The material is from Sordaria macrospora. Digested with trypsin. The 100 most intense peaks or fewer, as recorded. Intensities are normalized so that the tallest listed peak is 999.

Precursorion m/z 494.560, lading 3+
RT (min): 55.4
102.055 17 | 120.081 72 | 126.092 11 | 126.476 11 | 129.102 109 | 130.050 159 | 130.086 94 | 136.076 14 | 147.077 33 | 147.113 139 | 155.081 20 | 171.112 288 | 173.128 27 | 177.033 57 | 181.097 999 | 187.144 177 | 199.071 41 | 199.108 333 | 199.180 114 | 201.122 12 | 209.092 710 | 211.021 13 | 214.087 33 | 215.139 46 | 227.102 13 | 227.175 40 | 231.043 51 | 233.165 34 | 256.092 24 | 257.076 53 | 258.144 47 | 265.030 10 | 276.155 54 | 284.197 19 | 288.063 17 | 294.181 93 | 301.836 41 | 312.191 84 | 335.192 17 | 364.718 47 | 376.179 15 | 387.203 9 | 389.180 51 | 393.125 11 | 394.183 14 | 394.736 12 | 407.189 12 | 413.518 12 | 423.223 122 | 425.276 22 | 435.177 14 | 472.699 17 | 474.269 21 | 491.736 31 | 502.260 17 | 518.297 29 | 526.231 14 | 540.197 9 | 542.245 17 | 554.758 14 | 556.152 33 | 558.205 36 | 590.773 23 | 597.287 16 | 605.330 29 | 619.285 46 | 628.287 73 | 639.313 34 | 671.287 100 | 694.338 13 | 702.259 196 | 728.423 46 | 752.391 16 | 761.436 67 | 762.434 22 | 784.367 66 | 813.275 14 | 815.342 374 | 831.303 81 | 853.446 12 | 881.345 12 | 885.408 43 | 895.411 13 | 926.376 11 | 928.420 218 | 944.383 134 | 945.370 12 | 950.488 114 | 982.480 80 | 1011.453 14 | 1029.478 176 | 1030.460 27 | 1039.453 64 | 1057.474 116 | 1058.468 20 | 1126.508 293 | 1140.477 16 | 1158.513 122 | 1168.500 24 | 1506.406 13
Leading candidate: EPPTILC[Glutathione]FEK - very likely
Theoretical neutral mass: 1480.6578 Da
Explained intensity: 35%
Protein: Stress-response A/B barrel domain-containing protein (SMACR_02890, A0A8S8ZNL7)
Protein positions: 106-115
Taxon: Sordaria macrospora
Neutral mass: 1480.658 Da
Order taken from the database: E1-P2
Annotated peaks: 209.092 [b2-H2O], 199.108 [a2], 147.113 [y1], 944.383 [y5], 1158.513 [y7], 423.223 [y3], 1057.474 [y6], 129.102 [y1-H2O], 130.086 [y1-NH3], 294.181 [internal PTI-H2O], 312.191 [internal PTI], 831.303 [y4], 628.287 [y8^2+], 120.081 [immonium F], 1039.453 [y6-H2O], 276.155 [y2], 258.144 [y2-H2O], 619.285 [y8-H2O^2+], 425.276 [internal PTIL], 1058.468 [y6 M+1], 472.699 [y5^2+], 102.055 [a1], 227.102 [b2], 407.189 [b4-H2O], 926.376 [y5-H2O]